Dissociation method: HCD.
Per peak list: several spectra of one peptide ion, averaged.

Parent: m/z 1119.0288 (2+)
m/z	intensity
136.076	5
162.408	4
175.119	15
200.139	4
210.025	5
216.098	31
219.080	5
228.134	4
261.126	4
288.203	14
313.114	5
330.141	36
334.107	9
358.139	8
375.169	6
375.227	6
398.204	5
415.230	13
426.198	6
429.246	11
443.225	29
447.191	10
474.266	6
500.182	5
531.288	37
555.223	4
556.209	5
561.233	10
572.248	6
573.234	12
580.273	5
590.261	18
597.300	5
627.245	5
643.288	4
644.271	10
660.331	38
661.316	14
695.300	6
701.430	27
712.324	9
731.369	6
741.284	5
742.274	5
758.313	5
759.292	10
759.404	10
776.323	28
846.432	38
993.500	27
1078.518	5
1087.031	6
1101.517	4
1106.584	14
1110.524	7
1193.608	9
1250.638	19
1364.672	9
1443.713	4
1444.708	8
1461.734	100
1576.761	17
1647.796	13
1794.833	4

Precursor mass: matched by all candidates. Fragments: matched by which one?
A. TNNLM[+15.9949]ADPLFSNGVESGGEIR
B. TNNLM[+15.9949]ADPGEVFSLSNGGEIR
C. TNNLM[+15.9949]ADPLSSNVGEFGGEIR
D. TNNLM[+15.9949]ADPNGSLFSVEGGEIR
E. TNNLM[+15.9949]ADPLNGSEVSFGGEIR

D, i.e. TNNLM[+15.9949]ADPNGSLFSVEGGEIR. Series b and y, matched ions: 17 for A, 16 for B, 16 for C, 22 for D and 17 for E.

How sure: high, 99%
Annotated peaks:
- y1, 175.119
- internal-NL-CO, 200.139
- b2, 216.098
- internal-M[+15.9949]A, 219.080
- internal-NL, 228.134
- internal-LM[+15.9949], 261.126
- y2, 288.203
- b3-NH3, 313.114
- b3, 330.141
- internal-M[+15.9949]AD, 334.107
- internal-NLM[+15.9949], 375.169
- a4, 415.230
- b4-NH3, 426.198
- b4, 443.225
- internal-LM[+15.9949]AD, 447.191
- y4, 474.266
- y5, 531.288
- b5-H2O, 572.248
- b5-NH3, 573.234
- b5, 590.261
- b6-CH4SO, 597.300
- b6-H2O, 643.288
- b6-NH3, 644.271
- y6, 660.331
- b7-CH4SO, 712.324
- y14++, 731.369
- b7-H2O, 758.313
- b7-NH3, 759.292
- y7, 759.404
- b7, 776.323
- y8, 846.432
- y9, 993.500
- prec-CH4SO++, 1087.031
- y10, 1106.584
- prec-NH3++, 1110.524
- y11, 1193.608
- y12, 1250.638
- y13, 1364.672
- y14-H2O, 1443.713
- y14-NH3, 1444.708
- y14, 1461.734
- y15, 1576.761
- y16, 1647.796
- y17, 1794.833